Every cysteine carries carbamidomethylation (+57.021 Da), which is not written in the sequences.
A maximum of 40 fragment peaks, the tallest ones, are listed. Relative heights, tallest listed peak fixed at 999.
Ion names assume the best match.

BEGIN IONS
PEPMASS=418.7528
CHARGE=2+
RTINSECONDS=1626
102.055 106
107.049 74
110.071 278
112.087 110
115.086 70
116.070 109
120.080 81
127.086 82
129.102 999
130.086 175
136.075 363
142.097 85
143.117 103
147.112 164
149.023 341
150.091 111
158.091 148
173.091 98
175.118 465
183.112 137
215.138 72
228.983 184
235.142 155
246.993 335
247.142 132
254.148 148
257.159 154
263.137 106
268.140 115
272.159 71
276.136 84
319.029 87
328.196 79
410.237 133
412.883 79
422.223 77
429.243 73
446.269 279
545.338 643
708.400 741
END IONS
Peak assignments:
- 708.400: y6
- 545.338: y5
- 175.118: y1
- 136.075: immonium Y
- 446.269: y4
- 257.159: y2-NH3
- 158.091: y1-NH3
- 254.148: int(VTA-H2O)
- 410.237: parent-NH3++
- 112.087: immonium R-NH3
- 328.196: y3-NH3
- 429.243: y4-NH3
- 272.159: int(VTA)
Likeliest peptide: KYVTAVR
Est. probability: 0.98
Modified residues: none | Formula: C38H65N11O10 | Mass error: -0.6 ppm | Intensity explained: 43% | Cleavages seen: 4 of 6 | Neutral mass: 835.491 Da | Residues the ladder does not order: T4-V6

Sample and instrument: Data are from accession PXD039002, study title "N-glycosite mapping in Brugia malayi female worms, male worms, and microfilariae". The sample was prepared from Brugia malayi. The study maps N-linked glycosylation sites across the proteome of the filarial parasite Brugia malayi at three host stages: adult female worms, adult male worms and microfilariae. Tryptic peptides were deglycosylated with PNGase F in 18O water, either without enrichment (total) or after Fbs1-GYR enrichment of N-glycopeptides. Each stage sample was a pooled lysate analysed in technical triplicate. Experimental condition: material: microfilariae; time: microfilariae; treatment: PNGase F deglycosylation in 18O water; extract: total tryptic peptides (no enrichment). Enzymatic digestion was performed using trypsin. The spectra come from Q Exactive, and fragmentation was by HCD.